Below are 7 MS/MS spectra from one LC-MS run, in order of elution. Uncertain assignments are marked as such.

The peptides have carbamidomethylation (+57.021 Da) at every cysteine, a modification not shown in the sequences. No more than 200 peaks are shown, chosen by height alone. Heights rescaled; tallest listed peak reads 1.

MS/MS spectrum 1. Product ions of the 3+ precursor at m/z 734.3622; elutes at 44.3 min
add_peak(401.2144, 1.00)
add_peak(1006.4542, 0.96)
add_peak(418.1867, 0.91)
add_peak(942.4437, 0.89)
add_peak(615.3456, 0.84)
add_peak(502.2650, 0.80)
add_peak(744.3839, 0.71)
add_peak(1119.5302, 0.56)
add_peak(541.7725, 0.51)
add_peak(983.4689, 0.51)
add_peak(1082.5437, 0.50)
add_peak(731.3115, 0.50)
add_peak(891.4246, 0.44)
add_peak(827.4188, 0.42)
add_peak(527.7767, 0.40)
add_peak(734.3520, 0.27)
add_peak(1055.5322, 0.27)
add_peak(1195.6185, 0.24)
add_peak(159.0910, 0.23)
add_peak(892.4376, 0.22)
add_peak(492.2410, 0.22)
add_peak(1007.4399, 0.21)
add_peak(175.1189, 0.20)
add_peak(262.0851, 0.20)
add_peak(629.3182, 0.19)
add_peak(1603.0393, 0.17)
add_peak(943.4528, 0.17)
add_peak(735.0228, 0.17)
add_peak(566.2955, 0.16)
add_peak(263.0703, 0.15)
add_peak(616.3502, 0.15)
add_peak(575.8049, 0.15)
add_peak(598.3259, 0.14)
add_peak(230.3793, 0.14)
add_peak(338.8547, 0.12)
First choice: TCRPPK[+114.0429]EVIDM[+15.9949]ELTPER, near certain
Chemical formula: C91H153N27O32S2
Theoretical neutral mass: 2200.0616 Da
Assigned peaks: y1 175.1189, b2 262.0851, internal DM[+15.9949] 263.0703, y3 401.2144, b3 418.1867, b7²⁺ 492.2410, y4 502.2650, b8²⁺ 541.7725, internal PPK[+114.0429]E 566.2955, b9²⁺ 598.3259, y5 615.3456, y5+i 616.3502, y6 744.3839, y7 891.4246, b7 983.4689, y8 1006.4542, y9-CH4SO 1055.5322, b8 1082.5437, y9 1119.5302, b9 1195.6185

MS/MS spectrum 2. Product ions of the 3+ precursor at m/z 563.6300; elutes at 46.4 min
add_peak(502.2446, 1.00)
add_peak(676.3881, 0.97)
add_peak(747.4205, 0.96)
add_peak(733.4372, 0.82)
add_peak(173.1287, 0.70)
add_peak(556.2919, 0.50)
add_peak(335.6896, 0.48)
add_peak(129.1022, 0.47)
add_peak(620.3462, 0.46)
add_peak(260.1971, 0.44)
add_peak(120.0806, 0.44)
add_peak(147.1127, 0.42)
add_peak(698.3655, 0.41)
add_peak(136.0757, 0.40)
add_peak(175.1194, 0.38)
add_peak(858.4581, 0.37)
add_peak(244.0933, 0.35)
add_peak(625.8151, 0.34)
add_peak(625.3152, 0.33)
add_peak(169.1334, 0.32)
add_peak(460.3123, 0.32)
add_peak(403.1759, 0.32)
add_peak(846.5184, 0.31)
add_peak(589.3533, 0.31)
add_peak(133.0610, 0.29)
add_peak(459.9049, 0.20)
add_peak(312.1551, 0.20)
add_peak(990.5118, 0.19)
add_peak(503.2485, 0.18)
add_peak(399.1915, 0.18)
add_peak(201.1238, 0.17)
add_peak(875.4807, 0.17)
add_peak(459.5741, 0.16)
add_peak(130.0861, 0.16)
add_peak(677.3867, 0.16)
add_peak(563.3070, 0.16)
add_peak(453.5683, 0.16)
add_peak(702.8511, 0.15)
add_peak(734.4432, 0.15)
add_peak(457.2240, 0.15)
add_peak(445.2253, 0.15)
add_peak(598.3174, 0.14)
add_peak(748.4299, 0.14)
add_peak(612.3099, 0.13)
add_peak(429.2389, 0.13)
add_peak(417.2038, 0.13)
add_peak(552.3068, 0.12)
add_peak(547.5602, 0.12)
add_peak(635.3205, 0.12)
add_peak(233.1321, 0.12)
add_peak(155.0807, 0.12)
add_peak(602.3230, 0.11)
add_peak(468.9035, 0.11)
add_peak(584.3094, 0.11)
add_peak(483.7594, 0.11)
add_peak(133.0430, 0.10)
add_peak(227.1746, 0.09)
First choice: CK[+114.0429]VPVDQASESLLK at M+1, near certain
Chemical formula: C71H122N20O25S
Theoretical neutral mass: 1686.8611 Da
Assigned peaks: y1-H2O 129.1022, y1-NH3 130.0861, a1 133.0430, y1 147.1127, y2 260.1971, internal PVD 312.1551, b2 403.1759, y8-H2O²⁺ 429.2389, y4 460.3123, b3 502.2446, b3+i 503.2485, y5 589.3533, y6 676.3881, y6+i 677.3867, b5 698.3655, y7 747.4205, y7+i 748.4299, y8-NH3 858.4581, y8 875.4807, y9 990.5118

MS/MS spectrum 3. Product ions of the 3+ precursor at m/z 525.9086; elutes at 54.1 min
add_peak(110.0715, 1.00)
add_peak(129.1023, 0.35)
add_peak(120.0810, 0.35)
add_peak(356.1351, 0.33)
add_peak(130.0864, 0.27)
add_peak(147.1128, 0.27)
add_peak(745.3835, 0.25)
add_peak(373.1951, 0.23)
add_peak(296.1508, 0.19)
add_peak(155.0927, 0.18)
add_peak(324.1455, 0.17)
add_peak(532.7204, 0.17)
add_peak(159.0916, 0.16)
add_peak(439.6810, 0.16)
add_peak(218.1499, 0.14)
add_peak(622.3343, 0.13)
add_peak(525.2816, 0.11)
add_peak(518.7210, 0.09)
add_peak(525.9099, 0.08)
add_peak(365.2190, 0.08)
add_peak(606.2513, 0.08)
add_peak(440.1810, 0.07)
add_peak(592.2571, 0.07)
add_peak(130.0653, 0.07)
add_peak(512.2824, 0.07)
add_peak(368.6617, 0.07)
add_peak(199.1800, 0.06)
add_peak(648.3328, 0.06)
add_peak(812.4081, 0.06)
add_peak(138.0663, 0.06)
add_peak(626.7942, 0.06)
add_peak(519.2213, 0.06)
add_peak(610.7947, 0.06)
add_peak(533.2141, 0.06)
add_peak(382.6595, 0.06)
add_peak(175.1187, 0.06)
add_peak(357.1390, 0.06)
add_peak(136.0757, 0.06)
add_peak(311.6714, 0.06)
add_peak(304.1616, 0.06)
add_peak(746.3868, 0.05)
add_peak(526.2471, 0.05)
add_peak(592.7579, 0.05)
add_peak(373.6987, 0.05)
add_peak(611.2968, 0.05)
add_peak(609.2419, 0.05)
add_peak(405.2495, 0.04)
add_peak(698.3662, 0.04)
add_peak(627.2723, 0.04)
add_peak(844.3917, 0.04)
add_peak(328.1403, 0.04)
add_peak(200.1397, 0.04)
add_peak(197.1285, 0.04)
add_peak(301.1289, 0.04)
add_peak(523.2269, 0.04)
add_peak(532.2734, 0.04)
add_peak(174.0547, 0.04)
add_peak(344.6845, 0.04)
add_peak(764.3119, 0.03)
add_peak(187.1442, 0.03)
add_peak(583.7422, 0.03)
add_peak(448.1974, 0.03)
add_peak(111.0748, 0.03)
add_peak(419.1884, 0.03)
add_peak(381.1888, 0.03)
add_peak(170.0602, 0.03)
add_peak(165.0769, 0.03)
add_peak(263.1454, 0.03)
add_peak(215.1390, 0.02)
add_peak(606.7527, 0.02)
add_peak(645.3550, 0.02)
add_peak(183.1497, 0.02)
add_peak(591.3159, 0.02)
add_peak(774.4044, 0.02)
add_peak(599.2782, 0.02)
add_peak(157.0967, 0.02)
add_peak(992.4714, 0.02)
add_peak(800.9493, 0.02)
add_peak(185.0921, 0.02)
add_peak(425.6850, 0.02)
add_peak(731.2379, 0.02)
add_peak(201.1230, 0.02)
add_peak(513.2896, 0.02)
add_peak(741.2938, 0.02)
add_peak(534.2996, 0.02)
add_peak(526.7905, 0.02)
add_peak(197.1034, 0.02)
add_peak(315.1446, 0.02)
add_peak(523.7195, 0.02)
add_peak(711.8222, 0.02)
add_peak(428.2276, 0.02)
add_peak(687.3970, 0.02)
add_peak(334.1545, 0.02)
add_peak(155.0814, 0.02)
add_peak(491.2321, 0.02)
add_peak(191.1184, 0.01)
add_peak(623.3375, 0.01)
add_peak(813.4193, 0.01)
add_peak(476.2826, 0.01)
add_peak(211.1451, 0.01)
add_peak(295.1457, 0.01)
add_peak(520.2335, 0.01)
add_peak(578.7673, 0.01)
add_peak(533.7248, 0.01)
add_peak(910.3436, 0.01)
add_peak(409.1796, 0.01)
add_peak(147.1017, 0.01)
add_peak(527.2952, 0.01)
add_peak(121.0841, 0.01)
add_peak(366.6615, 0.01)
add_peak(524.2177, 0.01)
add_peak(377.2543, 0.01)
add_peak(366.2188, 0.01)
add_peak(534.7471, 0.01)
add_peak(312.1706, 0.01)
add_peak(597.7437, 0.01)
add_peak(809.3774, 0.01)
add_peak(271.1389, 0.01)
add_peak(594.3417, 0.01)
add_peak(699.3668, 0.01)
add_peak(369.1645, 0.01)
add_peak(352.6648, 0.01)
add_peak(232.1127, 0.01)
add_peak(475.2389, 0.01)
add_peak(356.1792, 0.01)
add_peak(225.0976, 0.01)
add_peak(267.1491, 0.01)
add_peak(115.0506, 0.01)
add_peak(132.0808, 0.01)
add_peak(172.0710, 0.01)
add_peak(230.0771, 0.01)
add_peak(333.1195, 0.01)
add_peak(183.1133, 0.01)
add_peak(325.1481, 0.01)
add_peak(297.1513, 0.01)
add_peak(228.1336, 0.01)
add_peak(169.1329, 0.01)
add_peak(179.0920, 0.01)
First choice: HW[+31.9898]PSSHNWFFAK, likely
Assigned peaks: Imm-H 110.0715, Imm-H+i 111.0748, Imm-F 120.0810, Imm-F+i 121.0841, y1-H2O 129.1023, y1-NH3 130.0864, y1 147.1128, internal PS-CO 157.0967, Imm-W 159.0916, y3²⁺ 183.1133, internal PS 185.0921, internal SH-CO 197.1034, y2-H2O 200.1397, y2-NH3 201.1230, y2 218.1499, internal SH 225.0976, internal FF-CO 267.1491, internal FF 295.1457, internal NW 301.1289, a2 328.1403, internal WF 334.1545, b2 356.1351, b2+i 357.1390, y3 365.2190, y3+i 366.2188, b6²⁺ 382.6595, b7²⁺ 439.6810, b7²⁺+i 440.1810, internal NWF 448.1974, y7²⁺ 475.2389, y4 512.2824, y4+i 513.2896, precursor-NH3³⁺ 520.2335, internal PSSHN 523.2269, b8-H2O²⁺ 523.7195, b8-H2O²⁺+i 524.2177, precursor³⁺ 525.9099, precursor³⁺+i 526.2471, b8²⁺ 532.7204, b9-NH3²⁺ 597.7437, b9²⁺ 606.2513, b9²⁺+i 606.7527, b5-H2O 609.2419, y10²⁺ 610.7947, y10²⁺+i 611.2968, y5 698.3662, y5+i 699.3668, b6 764.3119, y6 812.4081

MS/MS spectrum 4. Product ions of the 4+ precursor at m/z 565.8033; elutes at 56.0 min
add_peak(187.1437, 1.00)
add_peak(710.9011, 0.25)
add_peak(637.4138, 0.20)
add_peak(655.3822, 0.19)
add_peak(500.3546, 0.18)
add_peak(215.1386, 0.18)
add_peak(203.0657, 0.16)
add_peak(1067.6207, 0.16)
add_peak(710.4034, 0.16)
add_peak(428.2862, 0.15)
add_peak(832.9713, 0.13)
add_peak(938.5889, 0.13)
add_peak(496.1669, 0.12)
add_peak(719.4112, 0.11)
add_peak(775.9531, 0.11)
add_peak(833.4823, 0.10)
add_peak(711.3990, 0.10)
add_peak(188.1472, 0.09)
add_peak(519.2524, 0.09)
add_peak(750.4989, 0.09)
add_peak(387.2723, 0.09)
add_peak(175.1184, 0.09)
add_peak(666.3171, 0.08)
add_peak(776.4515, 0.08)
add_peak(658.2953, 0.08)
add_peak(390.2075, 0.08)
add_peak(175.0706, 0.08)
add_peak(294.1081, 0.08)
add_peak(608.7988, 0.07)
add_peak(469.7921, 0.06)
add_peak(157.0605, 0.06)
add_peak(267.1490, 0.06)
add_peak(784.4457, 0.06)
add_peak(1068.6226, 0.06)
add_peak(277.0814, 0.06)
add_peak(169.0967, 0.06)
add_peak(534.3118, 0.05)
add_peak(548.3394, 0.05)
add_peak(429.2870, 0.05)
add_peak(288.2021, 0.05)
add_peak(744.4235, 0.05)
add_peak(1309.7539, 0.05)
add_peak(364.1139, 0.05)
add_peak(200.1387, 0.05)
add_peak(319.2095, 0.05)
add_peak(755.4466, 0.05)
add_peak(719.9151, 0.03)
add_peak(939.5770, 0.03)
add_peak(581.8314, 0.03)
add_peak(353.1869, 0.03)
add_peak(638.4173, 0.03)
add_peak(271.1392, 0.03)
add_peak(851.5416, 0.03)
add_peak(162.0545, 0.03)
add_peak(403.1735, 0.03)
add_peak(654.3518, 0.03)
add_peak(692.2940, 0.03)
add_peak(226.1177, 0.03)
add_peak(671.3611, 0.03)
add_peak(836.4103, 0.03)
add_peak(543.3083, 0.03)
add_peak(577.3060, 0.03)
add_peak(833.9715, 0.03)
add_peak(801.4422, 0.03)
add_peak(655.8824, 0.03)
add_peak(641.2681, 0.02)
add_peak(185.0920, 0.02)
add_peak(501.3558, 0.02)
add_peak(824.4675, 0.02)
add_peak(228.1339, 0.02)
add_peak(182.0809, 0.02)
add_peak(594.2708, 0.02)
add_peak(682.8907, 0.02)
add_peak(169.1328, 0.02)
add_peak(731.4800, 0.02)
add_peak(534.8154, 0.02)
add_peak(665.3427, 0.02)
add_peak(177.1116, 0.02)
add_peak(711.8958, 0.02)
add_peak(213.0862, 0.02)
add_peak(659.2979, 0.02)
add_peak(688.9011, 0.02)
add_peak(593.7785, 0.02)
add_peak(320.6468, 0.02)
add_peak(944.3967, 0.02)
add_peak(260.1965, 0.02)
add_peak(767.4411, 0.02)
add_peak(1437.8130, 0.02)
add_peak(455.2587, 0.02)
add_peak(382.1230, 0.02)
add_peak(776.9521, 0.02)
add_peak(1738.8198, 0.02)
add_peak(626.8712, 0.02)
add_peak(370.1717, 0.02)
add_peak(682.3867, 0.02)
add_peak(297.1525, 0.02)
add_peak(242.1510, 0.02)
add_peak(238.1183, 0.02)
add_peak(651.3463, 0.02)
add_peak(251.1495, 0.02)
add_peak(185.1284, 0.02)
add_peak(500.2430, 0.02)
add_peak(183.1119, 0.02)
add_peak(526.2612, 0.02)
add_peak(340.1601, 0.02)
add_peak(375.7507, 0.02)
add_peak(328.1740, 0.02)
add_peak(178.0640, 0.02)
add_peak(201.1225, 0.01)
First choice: CK[+114.0429]PSAPQTLHQILQDPALK at M+1, very likely
Chemical formula: C98H163N29O30S
Theoretical neutral mass: 2258.1841 Da
Assigned peaks: y2 260.1965, b5-H2O²⁺ 320.6468, b2 403.1735, y4 428.2862, y4+i 429.2870, y5 543.3083, y10²⁺ 581.8314, b10-H2O²⁺ 608.7988, b5-NH3 641.2681, y6-NH3 654.3518, b5 658.2953, b5+i 659.2979, y6 671.3611, y12²⁺ 688.9011, y13-NH3²⁺ 744.4235, y7-NH3 767.4411, y7 784.4457, y14²⁺ 801.4422

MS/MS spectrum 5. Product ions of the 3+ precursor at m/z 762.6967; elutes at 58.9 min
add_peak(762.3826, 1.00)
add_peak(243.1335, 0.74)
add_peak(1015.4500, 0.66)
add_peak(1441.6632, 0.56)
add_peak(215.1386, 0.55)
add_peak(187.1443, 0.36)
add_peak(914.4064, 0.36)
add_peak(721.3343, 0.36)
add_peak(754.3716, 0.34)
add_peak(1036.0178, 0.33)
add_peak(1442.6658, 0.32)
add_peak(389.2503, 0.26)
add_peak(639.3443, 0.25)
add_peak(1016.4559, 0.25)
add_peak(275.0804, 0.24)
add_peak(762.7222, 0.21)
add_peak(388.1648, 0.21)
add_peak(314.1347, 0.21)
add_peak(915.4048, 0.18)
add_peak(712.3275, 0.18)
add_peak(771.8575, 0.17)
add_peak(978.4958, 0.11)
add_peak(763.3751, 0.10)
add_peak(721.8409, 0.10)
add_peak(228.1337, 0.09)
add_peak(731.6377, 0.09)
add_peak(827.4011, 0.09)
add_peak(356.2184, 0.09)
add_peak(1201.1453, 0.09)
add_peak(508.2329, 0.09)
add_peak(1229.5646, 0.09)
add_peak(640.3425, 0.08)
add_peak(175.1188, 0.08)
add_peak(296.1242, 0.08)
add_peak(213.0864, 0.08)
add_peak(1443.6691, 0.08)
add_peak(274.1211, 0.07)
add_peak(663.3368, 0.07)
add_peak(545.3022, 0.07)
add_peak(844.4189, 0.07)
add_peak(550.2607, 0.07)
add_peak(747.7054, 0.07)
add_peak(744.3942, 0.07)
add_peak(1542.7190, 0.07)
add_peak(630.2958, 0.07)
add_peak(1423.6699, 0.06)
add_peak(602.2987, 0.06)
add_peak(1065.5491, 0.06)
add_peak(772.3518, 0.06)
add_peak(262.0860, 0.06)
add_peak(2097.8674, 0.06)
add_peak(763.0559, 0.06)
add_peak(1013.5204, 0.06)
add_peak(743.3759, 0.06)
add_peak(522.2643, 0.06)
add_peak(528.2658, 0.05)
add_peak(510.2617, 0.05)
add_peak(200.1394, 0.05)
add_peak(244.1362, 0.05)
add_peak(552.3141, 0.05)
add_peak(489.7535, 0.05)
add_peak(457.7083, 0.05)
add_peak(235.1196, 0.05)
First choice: LEICNLTPDTLTCDSYK[+114.0429]K at M+1, near certain
Chemical formula: C96H157N25O35S2
Theoretical neutral mass: 2284.0715 Da
Assigned peaks: internal NL-CO 200.1394, internal PD 213.0864, a2 215.1386, internal NL 228.1337, b2 243.1335, b2+i 244.1362, internal TC 262.0860, internal IC 274.1211, internal CN 275.0804, internal TPD-H2O 296.1242, internal TPD 314.1347, b3 356.2184, internal ICN 388.1648, y2 389.2503, y6²⁺ 457.7083, y7²⁺ 508.2329, internal PDTLT 528.2658, y3 552.3141, a5 602.2987, b5 630.2958, y4 639.3443, y4+i 640.3425, y11-H2O²⁺ 712.3275, y11²⁺ 721.3343, y11²⁺+i 721.8409, b6 743.3759, y5 754.3716, y12²⁺ 771.8575, b7-NH3 827.4011, b7 844.4189, y6 914.4064, y6+i 915.4048, y7 1015.4500, y7+i 1016.4559, y11 1441.6632, y11+i 1442.6658, y11+2i 1443.6691, y12 1542.7190

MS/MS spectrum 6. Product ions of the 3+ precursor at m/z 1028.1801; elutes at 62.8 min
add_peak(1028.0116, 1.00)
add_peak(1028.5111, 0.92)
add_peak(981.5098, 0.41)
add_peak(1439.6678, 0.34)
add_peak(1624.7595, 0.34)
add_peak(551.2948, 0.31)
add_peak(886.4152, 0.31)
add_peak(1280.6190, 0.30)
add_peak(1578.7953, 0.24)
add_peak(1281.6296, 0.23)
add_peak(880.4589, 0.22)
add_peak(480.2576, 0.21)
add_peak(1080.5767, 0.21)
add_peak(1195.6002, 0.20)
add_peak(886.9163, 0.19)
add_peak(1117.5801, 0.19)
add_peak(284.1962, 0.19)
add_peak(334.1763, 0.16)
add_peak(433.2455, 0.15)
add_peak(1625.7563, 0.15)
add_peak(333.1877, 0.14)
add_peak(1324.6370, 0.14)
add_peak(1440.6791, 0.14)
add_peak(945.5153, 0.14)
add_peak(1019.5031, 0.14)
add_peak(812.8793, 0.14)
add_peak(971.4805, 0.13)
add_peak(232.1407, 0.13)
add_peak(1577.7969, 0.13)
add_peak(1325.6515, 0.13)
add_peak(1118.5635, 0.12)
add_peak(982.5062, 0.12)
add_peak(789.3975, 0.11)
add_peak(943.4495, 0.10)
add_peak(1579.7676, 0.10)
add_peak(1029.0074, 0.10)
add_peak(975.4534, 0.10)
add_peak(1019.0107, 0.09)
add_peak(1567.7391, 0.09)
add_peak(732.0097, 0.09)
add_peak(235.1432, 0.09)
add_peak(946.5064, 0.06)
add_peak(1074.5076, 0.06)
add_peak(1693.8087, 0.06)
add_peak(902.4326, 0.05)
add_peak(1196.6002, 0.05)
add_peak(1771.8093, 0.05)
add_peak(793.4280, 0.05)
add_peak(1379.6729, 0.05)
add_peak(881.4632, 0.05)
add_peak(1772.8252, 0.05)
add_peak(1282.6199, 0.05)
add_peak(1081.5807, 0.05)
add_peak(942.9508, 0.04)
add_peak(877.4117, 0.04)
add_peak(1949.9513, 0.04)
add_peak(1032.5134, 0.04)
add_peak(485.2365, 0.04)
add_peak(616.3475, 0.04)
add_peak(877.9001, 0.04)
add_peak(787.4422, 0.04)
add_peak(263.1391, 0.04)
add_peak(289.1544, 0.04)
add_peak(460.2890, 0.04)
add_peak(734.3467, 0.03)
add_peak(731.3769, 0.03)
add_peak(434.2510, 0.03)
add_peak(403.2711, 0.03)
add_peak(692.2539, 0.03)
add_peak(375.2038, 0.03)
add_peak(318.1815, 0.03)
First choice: AVYVVDDASVLGAQDPTVYGDSAGEK[+114.0429]ALR at M+2, very likely
Chemical formula: C133H210N36O48
Theoretical neutral mass: 3079.5098 Da
Assigned peaks: b3 334.1763, b4 433.2455, b4+i 434.2510, y6 787.4422, y14²⁺ 789.3975, b9-H2O 902.4326, y8 945.5153, b10 1019.5031, y10 1117.5801, y11 1280.6190, y11+i 1281.6296, y25²⁺ 1324.6370, y12 1379.6729, y14 1577.7969, y14+i 1578.7953

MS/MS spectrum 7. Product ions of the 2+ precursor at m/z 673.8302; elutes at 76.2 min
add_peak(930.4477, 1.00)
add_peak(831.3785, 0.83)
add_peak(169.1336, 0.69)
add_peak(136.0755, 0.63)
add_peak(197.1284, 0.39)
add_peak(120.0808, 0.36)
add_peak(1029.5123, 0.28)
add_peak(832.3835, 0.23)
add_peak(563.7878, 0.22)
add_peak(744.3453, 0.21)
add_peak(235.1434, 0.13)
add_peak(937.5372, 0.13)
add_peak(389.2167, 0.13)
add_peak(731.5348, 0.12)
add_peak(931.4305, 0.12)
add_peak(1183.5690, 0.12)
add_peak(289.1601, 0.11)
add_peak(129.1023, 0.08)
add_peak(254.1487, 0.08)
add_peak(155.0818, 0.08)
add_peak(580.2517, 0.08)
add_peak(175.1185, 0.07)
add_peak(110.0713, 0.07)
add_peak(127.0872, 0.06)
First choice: YGPVVSFW[+31.9898]FGR, very likely
Chemical formula: C66H87N15O16
Theoretical neutral mass: 1345.6455 Da
Assigned peaks: Imm-F 120.0808, internal GP-CO 127.0872, Imm-Y 136.0755, internal GP 155.0818, internal PV-CO 169.1336, y1 175.1185, internal PV 197.1284, internal GPV 254.1487, y9²⁺ 563.7878, y4-NH3 580.2517, y5 744.3453, y6 831.3785, y6+i 832.3835, y7 930.4477, y8 1029.5123

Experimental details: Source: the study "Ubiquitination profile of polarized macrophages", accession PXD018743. The sample comes from Mus musculus. Recorded for this sample: material: macrophages; treatment: vehicle (PBS); extract: K-ε-GG ubiquitin remnant peptide enrichment. Proteins were cut into peptides with trypsin. MS instrument: Q Exactive | fragmentation: HCD.